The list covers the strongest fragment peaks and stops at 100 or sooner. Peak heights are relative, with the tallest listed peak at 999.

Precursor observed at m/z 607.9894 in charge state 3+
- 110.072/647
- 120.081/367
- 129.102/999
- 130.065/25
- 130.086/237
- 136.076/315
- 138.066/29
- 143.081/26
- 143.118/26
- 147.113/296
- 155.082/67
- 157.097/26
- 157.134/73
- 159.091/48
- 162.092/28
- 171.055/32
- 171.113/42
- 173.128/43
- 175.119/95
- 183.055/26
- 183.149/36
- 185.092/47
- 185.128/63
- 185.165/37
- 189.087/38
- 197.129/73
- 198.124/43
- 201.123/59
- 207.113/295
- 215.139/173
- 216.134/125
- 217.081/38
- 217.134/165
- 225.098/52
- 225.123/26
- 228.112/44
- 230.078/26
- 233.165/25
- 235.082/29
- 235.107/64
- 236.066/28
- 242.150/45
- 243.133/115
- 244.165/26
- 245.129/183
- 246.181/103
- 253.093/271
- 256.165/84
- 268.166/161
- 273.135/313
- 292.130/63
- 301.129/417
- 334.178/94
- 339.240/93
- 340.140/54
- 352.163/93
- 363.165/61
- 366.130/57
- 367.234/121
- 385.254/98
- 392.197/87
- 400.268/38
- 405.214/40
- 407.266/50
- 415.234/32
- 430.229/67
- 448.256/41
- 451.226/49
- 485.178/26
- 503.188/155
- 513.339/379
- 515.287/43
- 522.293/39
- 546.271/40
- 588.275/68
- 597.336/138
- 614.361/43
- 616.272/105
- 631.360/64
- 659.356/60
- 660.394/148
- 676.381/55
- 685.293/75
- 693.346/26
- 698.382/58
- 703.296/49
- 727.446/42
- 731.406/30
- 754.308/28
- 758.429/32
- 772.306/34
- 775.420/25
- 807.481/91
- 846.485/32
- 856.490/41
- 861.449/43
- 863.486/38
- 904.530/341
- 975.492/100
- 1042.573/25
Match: HYSDLSSKPFFPGLVK (99%)
Modifications: none; Chemical formula: C87H128N20O23; Calculated mass: 1820.9461 Da; Matched intensity: 62%; Bond coverage: 8 of 15; Observed mass: 1820.946 Da
Peak labels:
110.07 → Imm-H
120.08 → Imm-F
129.10 → y(1)-H2O
130.09 → y(1)-NH3
136.08 → Imm-Y
143.12 → int GL-CO
147.11 → y(1)
155.08 → int PG
171.11 → int GL
173.13 → int LS-CO
198.12 → int SK-H2O
201.12 → int LS
216.13 → int SK
217.13 → int PF-CO
245.13 → int PF
246.18 → y(2)
268.17 → int PGL
273.14 → a(2)
301.13 → b(2)
366.13 → int YSD
367.23 → int PGLV
392.20 → int PFF
415.23 → int FPGL
485.18 → b(4)-H2O
503.19 → b(4)
513.34 → y(5)
546.27 → int PFFPG
588.28 → a(5)
616.27 → b(5)
659.36 → int PFFPGL
660.39 → y(12)²⁺
685.29 → b(6)-H2O
807.48 → y(7)
904.53 → y(8)

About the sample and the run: Species in the dataset: Spodoptera frugiperda and Trichoplusia ni. Sample details: strain: Sf21; material: cells; extract: tryptic peptides, high pH reversed-phase prefractionated; method: MaxQuant Andromeda peak list, HCD FTMS. Cleavage enzyme: trypsin. These are deconvoluted peaks, so an ion of higher charge, the precursor included, can appear at its 1+ m/z.